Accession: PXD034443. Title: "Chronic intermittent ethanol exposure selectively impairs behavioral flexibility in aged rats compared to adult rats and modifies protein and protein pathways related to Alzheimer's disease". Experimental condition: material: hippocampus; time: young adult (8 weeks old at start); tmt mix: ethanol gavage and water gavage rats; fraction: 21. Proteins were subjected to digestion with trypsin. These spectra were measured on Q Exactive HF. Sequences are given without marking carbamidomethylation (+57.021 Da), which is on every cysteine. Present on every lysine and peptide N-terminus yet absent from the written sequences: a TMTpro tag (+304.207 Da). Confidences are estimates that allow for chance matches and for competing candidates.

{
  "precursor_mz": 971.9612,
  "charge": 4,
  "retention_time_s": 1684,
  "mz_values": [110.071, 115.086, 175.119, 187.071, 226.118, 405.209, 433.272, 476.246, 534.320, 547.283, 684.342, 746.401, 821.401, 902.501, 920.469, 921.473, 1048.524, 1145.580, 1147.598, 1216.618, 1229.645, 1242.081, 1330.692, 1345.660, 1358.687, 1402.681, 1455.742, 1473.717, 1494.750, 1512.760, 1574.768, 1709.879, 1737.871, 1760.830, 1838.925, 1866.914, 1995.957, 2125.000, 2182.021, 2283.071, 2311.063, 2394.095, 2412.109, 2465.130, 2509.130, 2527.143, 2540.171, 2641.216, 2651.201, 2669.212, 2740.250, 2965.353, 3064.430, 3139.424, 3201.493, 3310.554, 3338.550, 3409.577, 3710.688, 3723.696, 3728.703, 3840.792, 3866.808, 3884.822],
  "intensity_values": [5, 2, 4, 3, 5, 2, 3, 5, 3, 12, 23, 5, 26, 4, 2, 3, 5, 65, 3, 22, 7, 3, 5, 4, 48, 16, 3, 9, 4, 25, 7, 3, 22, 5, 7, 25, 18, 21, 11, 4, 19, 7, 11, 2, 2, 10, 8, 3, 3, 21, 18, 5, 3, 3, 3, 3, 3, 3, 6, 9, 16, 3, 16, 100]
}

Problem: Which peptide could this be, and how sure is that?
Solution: QTPDRPTEEPGPQEEEGETAGEAPQVHHAATER
P(correct): 99%
Other contenders: none in contention

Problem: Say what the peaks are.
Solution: 110.07 is imm. H, 175.12 is y1, 187.07 is internal-EG, 226.12 is internal-PQ, 405.21 is y3, 433.27 is b1, 476.25 is y4, 534.32 is b2, 547.28 is y5, 684.34 is y6, 746.40 is b4, 821.40 is y7, 902.50 is b5, 920.47 is y8, 1048.52 is y9, 1145.58 is y10, 1216.62 is y11, 1229.65 is b8, 1242.08 is b20^2, 1330.69 is a9, 1345.66 is y12, 1358.69 is b9, 1402.68 is y13, 1455.74 is b10, 1473.72 is y14, 1494.75 is b11-H2O, 1512.76 is b11, 1574.77 is y15, 1709.88 is a13, 1737.87 is b13, 1760.83 is y17, 1838.93 is a14, 1866.91 is b14, 1995.96 is b15, 2125.00 is b16, 2182.02 is b17, 2283.07 is a18, 2311.06 is b18, 2394.10 is b19-H2O, 2412.11 is b19, 2465.13 is b20-H2O, 2509.13 is y24-H2O, 2527.14 is y24, 2540.17 is b21, 2641.22 is a22, 2651.20 is b22-H2O, 2669.21 is b22, 2740.25 is b23, 2965.35 is b25, 3064.43 is b26, 3139.42 is y29, 3201.49 is b27, 3310.55 is a28, 3338.55 is b28, 3409.58 is b29, 3710.69 is b32, 3884.82 is precursor

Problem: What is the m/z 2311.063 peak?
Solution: What appears at m/z 2311.063 is b18, namely the first 18 residues (QTPDRPTEEPGPQEEEGE), charge 1+.

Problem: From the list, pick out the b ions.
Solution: b1, b2, b4, b5, b8, b9, b10, b11, b13, b14, b15, b16, b17, b18, b19, b20, b21, b22, b23, b25, b26, b27, b28, b29 and b32.

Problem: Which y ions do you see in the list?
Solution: y1, y3, y4, y5, y6, y7, y8, y9, y10, y11, y12, y13, y14, y15, y17, y24 and y29.

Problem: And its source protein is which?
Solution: Spectrin beta chain (Sptb, A0A8I6AWM3), residues 2080 to 2112.